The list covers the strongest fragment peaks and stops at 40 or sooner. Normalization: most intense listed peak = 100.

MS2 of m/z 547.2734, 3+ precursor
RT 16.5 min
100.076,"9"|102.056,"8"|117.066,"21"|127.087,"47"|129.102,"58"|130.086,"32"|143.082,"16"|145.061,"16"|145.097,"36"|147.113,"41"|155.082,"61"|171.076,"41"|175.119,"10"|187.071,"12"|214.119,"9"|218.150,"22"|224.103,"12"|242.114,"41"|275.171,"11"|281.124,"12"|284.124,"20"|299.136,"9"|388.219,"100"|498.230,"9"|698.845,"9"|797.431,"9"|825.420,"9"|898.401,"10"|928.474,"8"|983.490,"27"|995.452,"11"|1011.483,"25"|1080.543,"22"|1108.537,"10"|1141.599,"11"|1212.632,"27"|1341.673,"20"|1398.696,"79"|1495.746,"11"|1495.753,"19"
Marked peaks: -
Putative IDs: no confident match
Precursor neutral mass: 1638.798 Da

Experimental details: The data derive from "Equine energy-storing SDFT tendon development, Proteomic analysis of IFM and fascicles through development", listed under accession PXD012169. In terms of species, the sample is from Equus caballus. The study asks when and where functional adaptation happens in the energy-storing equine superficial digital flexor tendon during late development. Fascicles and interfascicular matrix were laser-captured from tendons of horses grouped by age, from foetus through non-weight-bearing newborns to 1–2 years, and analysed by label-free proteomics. Cleaved with trypsin. Data acquired on Q Exactive.